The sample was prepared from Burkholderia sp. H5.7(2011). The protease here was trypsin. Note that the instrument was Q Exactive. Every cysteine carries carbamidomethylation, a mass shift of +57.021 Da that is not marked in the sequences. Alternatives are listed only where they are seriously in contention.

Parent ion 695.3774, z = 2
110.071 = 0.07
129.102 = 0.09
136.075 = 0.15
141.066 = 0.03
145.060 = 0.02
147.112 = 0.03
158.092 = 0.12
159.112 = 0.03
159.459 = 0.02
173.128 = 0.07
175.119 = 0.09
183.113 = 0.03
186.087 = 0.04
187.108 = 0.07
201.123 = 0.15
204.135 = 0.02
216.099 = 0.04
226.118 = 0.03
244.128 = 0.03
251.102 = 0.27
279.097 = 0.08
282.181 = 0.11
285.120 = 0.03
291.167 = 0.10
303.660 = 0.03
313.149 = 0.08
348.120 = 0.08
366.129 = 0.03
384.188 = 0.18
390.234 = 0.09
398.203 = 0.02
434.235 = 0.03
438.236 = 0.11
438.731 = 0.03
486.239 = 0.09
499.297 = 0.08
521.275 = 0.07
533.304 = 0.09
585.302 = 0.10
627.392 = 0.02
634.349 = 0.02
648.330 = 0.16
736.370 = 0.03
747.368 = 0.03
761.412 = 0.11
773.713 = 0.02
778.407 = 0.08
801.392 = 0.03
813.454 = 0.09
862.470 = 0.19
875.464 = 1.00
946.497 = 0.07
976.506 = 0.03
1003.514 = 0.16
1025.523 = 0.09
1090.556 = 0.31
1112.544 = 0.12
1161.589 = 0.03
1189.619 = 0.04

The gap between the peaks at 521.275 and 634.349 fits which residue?
A difference of 113.074 is observed; it matches leucine or isoleucine (L/I), residue mass 113.084.

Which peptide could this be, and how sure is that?
1) LSVSGAPGSLMVSGK: near certain

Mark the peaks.
y1 147.112, y2 204.135, y3 291.167, y4 390.234, y5 521.275, y6 634.349, y8 778.407, y9 875.464, y9 2+ 438.236, y10 946.497, y11 1003.514, y12 1090.556, y13 1189.619, b2 201.123, y1-H2O 129.102, y2-NH3 187.108, b2-H2O 183.113, b3-H2O 282.181, a2 173.128, internal-SG 145.060, internal-SGA 216.099, internal-GAP 226.118, internal-VSG 244.128, internal-SGAP 313.149, internal-PGSLM 486.239, internal-PGSLMV 585.302

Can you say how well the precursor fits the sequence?
The mass error is +5.0 ppm, as the calculated m/z is 695.3740.